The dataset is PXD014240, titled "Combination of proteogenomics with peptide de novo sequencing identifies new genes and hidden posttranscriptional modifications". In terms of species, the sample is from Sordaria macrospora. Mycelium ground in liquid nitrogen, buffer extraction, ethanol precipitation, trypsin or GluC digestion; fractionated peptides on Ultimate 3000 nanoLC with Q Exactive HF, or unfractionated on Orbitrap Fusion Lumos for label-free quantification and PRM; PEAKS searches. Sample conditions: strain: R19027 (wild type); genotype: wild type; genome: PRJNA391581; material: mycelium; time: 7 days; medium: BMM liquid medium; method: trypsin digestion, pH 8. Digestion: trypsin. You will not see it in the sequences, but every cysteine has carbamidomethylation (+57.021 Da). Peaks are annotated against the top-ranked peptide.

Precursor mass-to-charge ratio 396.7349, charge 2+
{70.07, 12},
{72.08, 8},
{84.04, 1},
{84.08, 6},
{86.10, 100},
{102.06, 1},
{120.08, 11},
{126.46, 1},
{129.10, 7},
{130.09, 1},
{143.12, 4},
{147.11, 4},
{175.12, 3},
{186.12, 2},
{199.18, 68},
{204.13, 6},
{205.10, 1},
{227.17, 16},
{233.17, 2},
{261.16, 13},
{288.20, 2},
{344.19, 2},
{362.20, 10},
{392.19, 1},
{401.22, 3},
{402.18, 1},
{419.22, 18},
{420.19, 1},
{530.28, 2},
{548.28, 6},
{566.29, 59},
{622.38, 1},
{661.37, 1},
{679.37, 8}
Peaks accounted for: [(84.08, "imm. K-NH3"), (86.10, "imm. L/I"), (120.08, "imm. F"), (129.10, "y1-H2O+"), (130.09, "y1-NH3+"), (147.11, "y1+"), (186.12, "y2-H2O+"), (199.18, "a2+"), (204.13, "y2+"), (205.10, "FG internal"), (227.17, "b2+"), (261.16, "y3+"), (344.19, "y4-H2O+"), (362.20, "y4+"), (401.22, "y5-H2O+"), (419.22, "y5+"), (548.28, "y6-H2O+"), (566.29, "y6+"), (661.37, "y7-H2O+"), (679.37, "y7+")]
Call: LLFGTGGK
Confidence: confident
Other candidates: none in contention
PTMs: none | Molecular formula: C37H61N9O10 | Theoretical neutral mass: 791.4541 Da | Precursor mass error: +1.4 ppm | Bond coverage: 7 of 7 | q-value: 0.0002 | From protein: Carboxylic ester hydrolase (SMACR_01444, A0A8S8ZVR4) | Organism: Sordaria macrospora | Order taken from the database: none